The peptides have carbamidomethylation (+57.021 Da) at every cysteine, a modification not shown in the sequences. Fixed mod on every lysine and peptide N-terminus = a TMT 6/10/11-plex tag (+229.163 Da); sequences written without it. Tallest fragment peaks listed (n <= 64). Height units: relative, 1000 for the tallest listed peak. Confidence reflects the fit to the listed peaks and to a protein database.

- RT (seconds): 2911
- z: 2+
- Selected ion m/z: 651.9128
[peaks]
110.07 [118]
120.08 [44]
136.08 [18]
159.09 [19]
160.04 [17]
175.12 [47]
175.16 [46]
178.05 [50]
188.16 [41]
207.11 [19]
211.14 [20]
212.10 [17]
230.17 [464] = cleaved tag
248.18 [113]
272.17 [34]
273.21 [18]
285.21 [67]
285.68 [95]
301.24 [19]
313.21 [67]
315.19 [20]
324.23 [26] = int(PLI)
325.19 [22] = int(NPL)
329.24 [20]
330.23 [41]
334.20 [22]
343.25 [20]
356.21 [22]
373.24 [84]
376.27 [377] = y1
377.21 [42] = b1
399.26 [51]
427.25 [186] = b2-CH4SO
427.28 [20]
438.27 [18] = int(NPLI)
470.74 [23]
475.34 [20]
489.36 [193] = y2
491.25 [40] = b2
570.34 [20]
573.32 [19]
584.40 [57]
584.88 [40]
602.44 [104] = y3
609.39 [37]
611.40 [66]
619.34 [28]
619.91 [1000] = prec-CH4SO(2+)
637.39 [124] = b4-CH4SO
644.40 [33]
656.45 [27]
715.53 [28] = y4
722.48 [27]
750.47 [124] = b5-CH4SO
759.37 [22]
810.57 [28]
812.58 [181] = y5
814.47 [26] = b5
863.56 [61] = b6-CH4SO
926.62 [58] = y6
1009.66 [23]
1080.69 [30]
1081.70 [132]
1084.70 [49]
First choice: M(+15.99)NPLIIK
Probability: 99%
Mods: oxidation on M1; Precursor mass error: -2.8 ppm; Bonds covered: 6 of 6; Observed mass: 1301.811 Da; Order taken from the database: none

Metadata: Proteolysis was carried out with trypsin.